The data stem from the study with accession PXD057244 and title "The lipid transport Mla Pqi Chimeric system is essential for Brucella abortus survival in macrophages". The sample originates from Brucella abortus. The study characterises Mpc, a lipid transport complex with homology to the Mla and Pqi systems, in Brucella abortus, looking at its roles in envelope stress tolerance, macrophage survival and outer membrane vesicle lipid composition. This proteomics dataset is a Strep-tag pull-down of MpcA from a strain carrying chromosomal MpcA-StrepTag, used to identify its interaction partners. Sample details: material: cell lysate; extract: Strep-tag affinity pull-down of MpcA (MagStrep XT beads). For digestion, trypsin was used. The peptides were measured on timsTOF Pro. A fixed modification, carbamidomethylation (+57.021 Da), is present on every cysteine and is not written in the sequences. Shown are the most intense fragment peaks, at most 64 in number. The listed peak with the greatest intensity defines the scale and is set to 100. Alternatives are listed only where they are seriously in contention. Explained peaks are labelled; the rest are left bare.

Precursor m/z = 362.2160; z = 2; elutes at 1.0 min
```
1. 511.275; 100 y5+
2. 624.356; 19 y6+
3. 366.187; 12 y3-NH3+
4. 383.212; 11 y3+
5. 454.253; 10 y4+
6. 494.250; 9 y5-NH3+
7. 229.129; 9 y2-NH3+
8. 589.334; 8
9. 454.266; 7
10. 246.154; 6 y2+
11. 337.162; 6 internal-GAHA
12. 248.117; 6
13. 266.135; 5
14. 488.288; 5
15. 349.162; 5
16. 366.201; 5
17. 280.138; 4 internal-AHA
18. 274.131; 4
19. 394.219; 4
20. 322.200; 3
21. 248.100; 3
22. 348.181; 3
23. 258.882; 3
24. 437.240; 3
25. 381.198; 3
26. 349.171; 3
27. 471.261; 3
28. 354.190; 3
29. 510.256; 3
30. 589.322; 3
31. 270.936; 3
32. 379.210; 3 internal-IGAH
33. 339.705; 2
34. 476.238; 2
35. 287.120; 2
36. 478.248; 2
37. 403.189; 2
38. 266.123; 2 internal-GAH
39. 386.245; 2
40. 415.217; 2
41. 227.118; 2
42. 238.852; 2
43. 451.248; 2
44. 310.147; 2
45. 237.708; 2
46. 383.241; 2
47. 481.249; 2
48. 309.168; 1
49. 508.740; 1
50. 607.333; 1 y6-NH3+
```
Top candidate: VIGAHAR (0.99)
Calculated monoisotopic mass: 722.4188 Da
Matched intensity: 63%
Cleavages seen: 5 of 6
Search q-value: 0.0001
From protein: Large ribosomal subunit protein uL10 (rplJ, P41107)
Protein positions: 161-167
Organism: Brucella abortus
Measured neutral mass: 722.417 Da